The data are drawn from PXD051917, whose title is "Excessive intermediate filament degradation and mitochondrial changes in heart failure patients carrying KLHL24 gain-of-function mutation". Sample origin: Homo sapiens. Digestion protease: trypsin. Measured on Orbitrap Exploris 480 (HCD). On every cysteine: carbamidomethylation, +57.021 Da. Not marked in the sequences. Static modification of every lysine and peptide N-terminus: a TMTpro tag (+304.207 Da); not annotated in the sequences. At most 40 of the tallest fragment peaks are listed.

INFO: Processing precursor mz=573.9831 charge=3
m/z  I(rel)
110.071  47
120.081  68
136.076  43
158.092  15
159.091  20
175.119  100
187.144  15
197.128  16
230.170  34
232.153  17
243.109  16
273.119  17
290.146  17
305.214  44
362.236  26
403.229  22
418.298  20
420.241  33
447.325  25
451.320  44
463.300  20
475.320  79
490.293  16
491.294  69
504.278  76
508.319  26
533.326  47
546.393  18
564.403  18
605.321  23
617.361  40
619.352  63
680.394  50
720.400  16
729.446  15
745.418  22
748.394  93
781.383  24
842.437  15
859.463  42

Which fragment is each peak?
175.12 = y1, 290.15 = y2, 403.23 = y3, 504.28 = y4, 617.36 = y5, 745.42 = y6, 859.46 = y7, 491.29 = b1, 619.35 = b2, 748.39 = b3, 158.09 = y1-17, 273.12 = y2-17, 842.44 = y7-17, 463.30 = a1, 720.40 = a3, 243.11 = internal NQ, 159.09 = Imm-W, 305.21 = cleaved tag

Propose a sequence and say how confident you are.
WQELNQLTIDR, near certain, 99%

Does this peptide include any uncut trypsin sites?
Missed cleavages: none.

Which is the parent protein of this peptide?
Dystonin (DST, Q03001), residues 4606 to 4616.

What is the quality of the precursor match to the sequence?
The mass error is -0.1 ppm, as the calculated m/z is 573.9832.

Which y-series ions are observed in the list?
y1, y2, y3, y4, y5, y6 and y7.